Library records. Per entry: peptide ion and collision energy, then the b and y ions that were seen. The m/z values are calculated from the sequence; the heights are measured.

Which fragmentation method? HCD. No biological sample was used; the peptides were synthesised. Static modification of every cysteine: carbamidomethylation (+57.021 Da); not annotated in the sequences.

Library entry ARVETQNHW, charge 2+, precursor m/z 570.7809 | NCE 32
    205.097: 0.08 (y1)
    228.146: 0.06 (b2)
    342.156: 0.18 (y2)
    456.199: 0.03 (y3)
    456.257: 0.08 (b4)
    468.736: 0.27 (b8++)
    557.304: 0.04 (b5)
    685.363: 0.21 (b6)
    799.406: 1.00 (b7)
    913.416: 0.04 (y7)
    936.465: 0.19 (b8)

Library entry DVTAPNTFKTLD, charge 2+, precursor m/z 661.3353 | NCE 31
    134.045: 0.05 (y1)
    215.103: 0.78 (b2)
    247.129: 0.10 (y2)
    316.150: 0.65 (b3)
    348.177: 0.03 (y3)
    387.187: 0.11 (b4)
    468.245: 1.00 (y8++)
    476.271: 0.27 (y4)
    503.764: 0.09 (y9++)
    623.340: 0.15 (y5)
    724.388: 0.14 (y6)
    838.430: 0.11 (y7)
    846.399: 0.01 (b8)
    935.483: 0.96 (y8)
    1006.520: 0.15 (y9)
    1075.542: 0.14 (b10)
    1107.568: 0.13 (y10)

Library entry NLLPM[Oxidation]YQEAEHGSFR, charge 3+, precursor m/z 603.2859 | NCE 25
    228.134: 0.22 (b2)
    341.218: 0.23 (b3)
    466.241: 0.02 (y4)
    612.276: 0.02 (y10++)
    685.793: 0.04 (y11++)
    732.342: 0.01 (y6)
    734.320: 1.00 (y12++)
    790.862: 0.23 (y13++)
    803.379: 0.02 (y7)
    932.422: 0.01 (y8)
    1060.481: 0.01 (y9)
    1223.544: 0.02 (y10)

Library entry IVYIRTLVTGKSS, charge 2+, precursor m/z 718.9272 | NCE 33
    106.050: 0.06 (y1)
    193.082: 0.25 (y2)
    213.160: 0.67 (b2)
    321.177: 0.25 (y3)
    376.223: 0.15 (b3)
    378.198: 0.19 (y4)
    479.246: 0.25 (y5)
    612.851: 0.09 (y11++)
    645.408: 0.11 (b5)
    662.385: 0.16 (y12++)
    666.406: 0.82 (b12++)
    746.456: 0.15 (b6)
    859.540: 0.26 (b7)
    948.547: 0.11 (y9)
    958.608: 1.00 (b8)
    1059.656: 0.45 (b9)
    1061.631: 0.12 (y10)
    1116.678: 0.72 (b10)
    1224.695: 0.51 (y11)
    1244.772: 0.20 (b11)

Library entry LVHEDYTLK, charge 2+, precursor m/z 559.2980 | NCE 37
    147.113: 0.59 (y1)
    213.160: 0.06 (b2)
    260.197: 0.27 (y2)
    350.219: 0.27 (b3)
    361.245: 0.13 (y3)
    453.222: 1.00 (y7++)
    479.261: 0.06 (b4)
    502.756: 0.08 (y8++)
    524.308: 0.21 (y4)
    594.288: 0.15 (b5)
    639.335: 0.21 (y5)
    757.352: 0.10 (b6)
    768.377: 0.39 (y6)
    858.399: 0.05 (b7)
    905.436: 0.31 (y7)
    1004.505: 0.03 (y8)

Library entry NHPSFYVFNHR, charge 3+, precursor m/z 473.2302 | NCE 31
    175.119: 0.18 (y1)
    213.614: 0.02 (y3++)
    252.109: 0.54 (b2)
    287.148: 0.12 (y4++)
    312.178: 0.12 (y2)
    336.682: 0.05 (y5++)
    349.162: 0.02 (b3)
    426.221: 0.33 (y3)
    436.194: 0.07 (b4)
    491.748: 0.02 (y7++)
    535.264: 0.03 (y8++)
    573.289: 1.00 (y4)
    583.262: 0.28 (b5)
    583.791: 0.09 (y9++)
    672.358: 0.36 (y5)
    746.326: 0.27 (b6)
    835.421: 0.17 (y6)
    845.394: 0.06 (b7)
    982.489: 0.11 (y7)
    1069.521: 0.10 (y8)

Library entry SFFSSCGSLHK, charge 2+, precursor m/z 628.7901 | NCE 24
    147.113: 0.12 (y1)
    235.108: 0.65 (b2)
    284.172: 0.10 (y2)
    382.176: 0.17 (b3)
    394.690: 0.03 (y7++)
    397.256: 0.02 (y3)
    438.206: 0.08 (y8++)
    469.208: 0.06 (b4)
    484.288: 0.03 (y4)
    511.740: 1.00 (y9++)
    541.309: 0.12 (y5)
    585.274: 0.10 (y10++)
    701.340: 0.17 (y6)
    788.372: 0.31 (y7)
    875.404: 0.69 (y8)
    1022.472: 0.61 (y9)
    1110.467: 0.10 (b10)

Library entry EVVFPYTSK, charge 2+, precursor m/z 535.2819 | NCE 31
    147.113: 0.02 (y1)
    229.118: 0.24 (b2)
    234.145: 0.04 (y2)
    298.158: 0.09 (y5++)
    328.187: 0.05 (b3)
    335.193: 0.15 (y3)
    371.692: 0.08 (y6++)
    498.256: 0.08 (y4)
    595.309: 1.00 (y5)
    742.377: 0.36 (y6)
    841.445: 0.23 (y7)

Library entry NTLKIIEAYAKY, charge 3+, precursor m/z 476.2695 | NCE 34
    182.081: 0.37 (y1)
    216.098: 0.31 (b2)
    272.642: 0.16 (y4++)
    308.160: 0.05 (y5++)
    310.176: 1.00 (y2)
    329.182: 0.18 (b3)
    381.213: 0.93 (y3)
    442.266: 0.02 (b8++)
    457.277: 0.10 (b4)
    544.277: 0.48 (y4)
    549.813: 0.10 (y9++)
    559.316: 0.02 (b10++)
    570.361: 0.44 (b5)
    606.355: 0.04 (y10++)
    615.314: 0.51 (y5)
    623.364: 0.02 (b11++)
    656.879: 0.03 (y11++)
    683.445: 0.09 (b6)
    744.356: 0.29 (y6)
    812.488: 0.05 (b7)
    857.440: 0.15 (y7)
    883.525: 0.02 (b8)
    970.524: 0.18 (y8)
    1098.619: 0.02 (y9)

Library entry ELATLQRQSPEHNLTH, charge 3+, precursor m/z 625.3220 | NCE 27
    156.077: 0.33 (y1)
    243.134: 0.26 (b2)
    257.124: 0.07 (y2)
    311.159: 0.08 (y5++)
    314.171: 0.05 (b3)
    370.208: 0.02 (y3)
    415.219: 0.03 (b4)
    424.206: 0.14 (y7++)
    467.723: 0.03 (y8++)
    484.251: 0.05 (y4)
    514.280: 0.04 (b9++)
    609.802: 0.10 (y10++)
    621.310: 0.08 (y5)
    673.832: 0.19 (y11++)
    695.857: 0.03 (b12++)
    730.374: 0.25 (y12++)
    750.353: 0.02 (y6)
    752.879: 0.03 (b13++)
    780.898: 0.41 (y13++)
    809.421: 0.07 (b14++)
    816.416: 1.00 (y14++)
    847.406: 0.15 (y7)
    859.945: 0.15 (b15++)
    872.958: 0.03 (y15++)
    934.438: 0.02 (y8)
    1027.553: 0.04 (b9)
    1253.648: 0.01 (b11)

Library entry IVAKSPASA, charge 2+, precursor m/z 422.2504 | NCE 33
    177.087: 0.45 (y2)
    213.160: 0.40 (b2)
    248.124: 0.04 (y3)
    298.692: 0.06 (b6++)
    345.177: 1.00 (y4)
    412.292: 0.03 (b4)
    432.209: 0.41 (y5)
    499.324: 0.10 (b5)
    560.304: 0.19 (y6)
    631.341: 0.90 (y7)
    667.414: 0.10 (b7)
    730.409: 0.29 (y8)

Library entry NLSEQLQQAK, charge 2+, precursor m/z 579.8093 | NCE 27
    147.113: 0.04 (y1)
    218.150: 0.06 (y2)
    228.134: 0.44 (b2)
    315.166: 0.06 (b3)
    346.208: 0.09 (y3)
    358.208: 0.01 (y6++)
    444.209: 0.01 (b4)
    466.246: 0.03 (y8++)
    474.267: 0.11 (y4)
    522.788: 0.05 (y9++)
    572.267: 0.02 (b5)
    587.351: 0.14 (y5)
    685.352: 0.02 (b6)
    715.410: 0.15 (y6)
    844.452: 0.21 (y7)
    931.484: 1.00 (y8)
    941.469: 0.02 (b8)

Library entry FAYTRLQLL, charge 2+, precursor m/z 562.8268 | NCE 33
    132.102: 0.08 (y1)
    219.113: 0.29 (b2)
    245.186: 0.13 (y2)
    382.176: 0.02 (b3)
    440.737: 0.03 (b7++)
    639.325: 0.09 (b5)
    642.430: 0.08 (y5)
    743.477: 0.31 (y6)
    752.409: 0.07 (b6)
    880.468: 0.38 (b7)
    906.541: 1.00 (y7)
    977.578: 0.36 (y8)
    993.552: 0.07 (b8)

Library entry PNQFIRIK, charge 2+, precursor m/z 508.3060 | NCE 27
    147.113: 0.22 (y1)
    212.103: 0.91 (b2)
    260.197: 0.13 (y2)
    340.162: 0.53 (b3)
    378.711: 0.23 (b6++)
    402.758: 0.08 (y6++)
    416.298: 0.37 (y3)
    435.253: 0.16 (b7++)
    459.780: 0.74 (y7++)
    487.230: 0.19 (b4)
    529.382: 0.46 (y4)
    600.314: 0.05 (b5)
    676.450: 0.81 (y5)
    756.415: 0.14 (b6)
    804.509: 1.00 (y6)
    869.499: 0.14 (b7)
    918.552: 0.69 (y7)